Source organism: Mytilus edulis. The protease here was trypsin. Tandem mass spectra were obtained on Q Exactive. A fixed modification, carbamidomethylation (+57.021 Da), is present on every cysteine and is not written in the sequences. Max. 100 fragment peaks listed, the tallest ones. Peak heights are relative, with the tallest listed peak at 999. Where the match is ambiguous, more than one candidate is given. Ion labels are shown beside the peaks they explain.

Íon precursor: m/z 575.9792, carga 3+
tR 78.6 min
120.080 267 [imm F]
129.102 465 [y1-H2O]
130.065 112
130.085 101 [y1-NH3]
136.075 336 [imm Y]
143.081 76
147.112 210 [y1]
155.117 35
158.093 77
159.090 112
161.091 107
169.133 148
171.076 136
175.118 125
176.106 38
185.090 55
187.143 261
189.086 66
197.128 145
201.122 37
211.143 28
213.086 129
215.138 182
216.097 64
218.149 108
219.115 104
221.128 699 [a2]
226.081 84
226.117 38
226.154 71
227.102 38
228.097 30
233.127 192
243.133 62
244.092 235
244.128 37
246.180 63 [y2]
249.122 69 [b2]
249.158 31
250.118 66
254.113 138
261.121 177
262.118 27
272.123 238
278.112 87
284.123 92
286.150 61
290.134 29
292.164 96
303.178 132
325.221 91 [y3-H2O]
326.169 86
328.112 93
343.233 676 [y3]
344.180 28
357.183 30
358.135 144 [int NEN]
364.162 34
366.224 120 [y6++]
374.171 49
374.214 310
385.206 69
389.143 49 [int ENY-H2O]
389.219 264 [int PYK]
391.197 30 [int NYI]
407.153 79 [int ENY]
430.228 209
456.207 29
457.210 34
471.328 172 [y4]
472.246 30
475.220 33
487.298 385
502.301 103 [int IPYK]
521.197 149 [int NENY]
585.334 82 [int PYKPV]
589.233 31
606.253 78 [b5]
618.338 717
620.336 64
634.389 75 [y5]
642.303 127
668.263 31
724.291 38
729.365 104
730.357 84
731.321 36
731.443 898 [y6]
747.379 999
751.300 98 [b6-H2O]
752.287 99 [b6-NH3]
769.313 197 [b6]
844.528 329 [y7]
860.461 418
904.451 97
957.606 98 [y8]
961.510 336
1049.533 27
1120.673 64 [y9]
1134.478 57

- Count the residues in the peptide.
  It contains 14 residues.

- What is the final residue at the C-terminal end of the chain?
  Lysine (K).

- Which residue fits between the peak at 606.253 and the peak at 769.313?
  A difference of 163.060 is observed; it matches tyrosine (Y), residue mass 163.063.

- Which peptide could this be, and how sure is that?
  TFNENYIIPYKPVK
Match probability: 99%

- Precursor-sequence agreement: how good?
  Calculated m/z 575.9785 implies an error of +1.2 ppm.

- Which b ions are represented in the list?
  b2, b5 and b6.

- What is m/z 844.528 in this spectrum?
  Ion y7 is the peak at m/z 844.528: the last 7 residues (IPYKPVK), charge 1+.

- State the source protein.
  KDM8 (MEDL_11189, A0A8S3QSZ6), residues 272 to 285; it is shared, with other genes numbering 2.